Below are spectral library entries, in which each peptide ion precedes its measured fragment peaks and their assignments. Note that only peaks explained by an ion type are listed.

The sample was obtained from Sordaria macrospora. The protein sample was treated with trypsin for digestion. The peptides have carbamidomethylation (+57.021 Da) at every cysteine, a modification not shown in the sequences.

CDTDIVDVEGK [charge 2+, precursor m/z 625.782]
<peaks>
102.055: 120 imm E,
129.102: 274 y1-H2O,
133.043: 442 a1,
147.112: 193 y1,
186.124: 126 y2-H2O,
187.108: 196 y2-NH3,
204.134: 527 y2,
248.069: 169 a2,
276.064: 765 b2,
315.166: 324 y3-H2O,
330.164: 112 int TDI,
333.176: 385 y3,
359.101: 119 b3-H2O,
377.112: 294 b3,
432.244: 372 y4,
443.213: 135 int DIVD,
474.129: 233 b4-H2O,
492.139: 436 b4,
547.271: 645 y5,
605.222: 107 b5,
616.772: 131 p-H2O++,
646.340: 999 y6,
759.423: 392 y7,
874.450: 464 y8,
975.495: 669 y9,
1090.523: 164 y10
</peaks>
P(correct): 99%